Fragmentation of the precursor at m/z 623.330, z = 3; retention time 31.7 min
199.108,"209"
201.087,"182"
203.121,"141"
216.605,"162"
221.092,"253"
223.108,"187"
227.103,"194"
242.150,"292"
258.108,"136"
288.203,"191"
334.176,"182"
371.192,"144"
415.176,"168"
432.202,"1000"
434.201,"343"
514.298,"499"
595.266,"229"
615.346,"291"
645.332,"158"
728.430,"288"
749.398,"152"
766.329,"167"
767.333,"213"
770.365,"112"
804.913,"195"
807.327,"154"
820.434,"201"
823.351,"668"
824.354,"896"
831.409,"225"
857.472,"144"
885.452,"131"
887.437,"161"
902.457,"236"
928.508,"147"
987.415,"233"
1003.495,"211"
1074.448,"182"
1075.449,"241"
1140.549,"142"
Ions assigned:
- 242.15: b2
- 288.20: y2
- 371.19: b3
- 514.30: y4
- 615.35: y5
- 728.43: y6
- 749.40: y13^2
- 804.91: y14-H2O^2
- 857.47: y7
- 928.51: y8
- 1140.55: b10
What it could be:
- LQEPKESQAELTPELR 0.99
Modifications: none
Calculated monoisotopic mass: 1866.9687 Da
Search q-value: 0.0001
Source protein: P-type Na(+) transporter (CTHT_0030720, G0S451)
Species: Chaetomium thermophilum
Observed mass: 1866.968 Da

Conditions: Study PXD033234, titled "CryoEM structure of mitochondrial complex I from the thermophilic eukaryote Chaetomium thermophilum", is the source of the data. In terms of species, the sample is from Thermochaetoides thermophila. Protease for the digest: trypsin. MS/MS on Orbitrap Fusion Lumos, fragmentation by HCD.